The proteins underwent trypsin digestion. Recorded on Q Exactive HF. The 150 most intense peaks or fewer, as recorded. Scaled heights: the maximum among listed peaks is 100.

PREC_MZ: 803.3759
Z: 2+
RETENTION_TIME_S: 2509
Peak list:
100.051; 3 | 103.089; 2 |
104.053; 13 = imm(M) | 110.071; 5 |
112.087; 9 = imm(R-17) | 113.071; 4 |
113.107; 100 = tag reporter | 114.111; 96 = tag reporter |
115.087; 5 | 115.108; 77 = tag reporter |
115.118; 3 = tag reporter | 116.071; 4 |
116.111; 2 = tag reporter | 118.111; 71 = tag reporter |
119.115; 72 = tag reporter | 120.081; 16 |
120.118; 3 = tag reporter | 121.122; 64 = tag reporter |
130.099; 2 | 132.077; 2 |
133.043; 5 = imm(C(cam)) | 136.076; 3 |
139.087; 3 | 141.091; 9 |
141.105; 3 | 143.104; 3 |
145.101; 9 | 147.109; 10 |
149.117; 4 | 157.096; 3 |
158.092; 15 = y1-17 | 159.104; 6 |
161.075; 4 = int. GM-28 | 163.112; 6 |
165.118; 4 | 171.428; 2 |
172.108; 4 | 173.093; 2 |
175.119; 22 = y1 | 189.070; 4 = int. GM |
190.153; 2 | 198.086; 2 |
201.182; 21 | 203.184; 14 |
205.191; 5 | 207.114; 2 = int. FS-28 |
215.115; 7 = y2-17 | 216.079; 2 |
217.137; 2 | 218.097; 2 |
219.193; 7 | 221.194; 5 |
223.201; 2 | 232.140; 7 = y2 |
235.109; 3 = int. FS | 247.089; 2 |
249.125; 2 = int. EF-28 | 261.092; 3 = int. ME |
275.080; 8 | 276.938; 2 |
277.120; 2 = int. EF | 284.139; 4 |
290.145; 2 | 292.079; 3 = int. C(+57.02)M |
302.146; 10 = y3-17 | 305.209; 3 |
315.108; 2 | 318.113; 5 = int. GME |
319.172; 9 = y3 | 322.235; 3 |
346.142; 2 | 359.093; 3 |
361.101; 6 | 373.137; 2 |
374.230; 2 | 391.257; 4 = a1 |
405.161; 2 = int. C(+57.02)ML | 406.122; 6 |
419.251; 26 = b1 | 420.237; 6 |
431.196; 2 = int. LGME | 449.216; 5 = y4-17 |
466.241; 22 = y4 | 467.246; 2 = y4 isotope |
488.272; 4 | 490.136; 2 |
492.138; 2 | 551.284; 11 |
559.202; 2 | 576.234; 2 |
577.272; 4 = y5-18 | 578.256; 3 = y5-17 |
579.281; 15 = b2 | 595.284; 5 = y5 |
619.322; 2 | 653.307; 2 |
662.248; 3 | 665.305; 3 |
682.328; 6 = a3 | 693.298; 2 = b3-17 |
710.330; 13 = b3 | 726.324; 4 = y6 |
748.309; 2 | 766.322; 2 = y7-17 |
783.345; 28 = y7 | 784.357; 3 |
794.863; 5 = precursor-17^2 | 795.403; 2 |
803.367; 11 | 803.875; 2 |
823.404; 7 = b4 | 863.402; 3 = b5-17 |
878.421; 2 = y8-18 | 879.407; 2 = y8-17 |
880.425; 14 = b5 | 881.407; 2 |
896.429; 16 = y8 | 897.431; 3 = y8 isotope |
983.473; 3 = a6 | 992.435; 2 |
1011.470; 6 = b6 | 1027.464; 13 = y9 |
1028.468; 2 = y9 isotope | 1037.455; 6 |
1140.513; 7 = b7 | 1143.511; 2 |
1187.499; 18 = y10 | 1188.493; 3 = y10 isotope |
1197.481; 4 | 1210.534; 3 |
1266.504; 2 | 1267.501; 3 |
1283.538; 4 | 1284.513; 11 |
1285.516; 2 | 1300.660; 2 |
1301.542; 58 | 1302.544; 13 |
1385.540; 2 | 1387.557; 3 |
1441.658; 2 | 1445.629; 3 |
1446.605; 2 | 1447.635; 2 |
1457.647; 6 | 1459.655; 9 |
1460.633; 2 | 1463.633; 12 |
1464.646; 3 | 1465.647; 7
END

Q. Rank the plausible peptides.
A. (+304.21)-NC(+57.02)MLGMEFSGR
Estimated confidence: 99%

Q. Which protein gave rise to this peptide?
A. Fatty acid synthase (A0A8C2RSK8), residues 1876 to 1886; it is shared, with other genes numbering 3.

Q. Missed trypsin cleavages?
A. No, none.

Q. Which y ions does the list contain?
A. y1, y2, y3, y4, y5, y6, y7, y8, y9 and y10.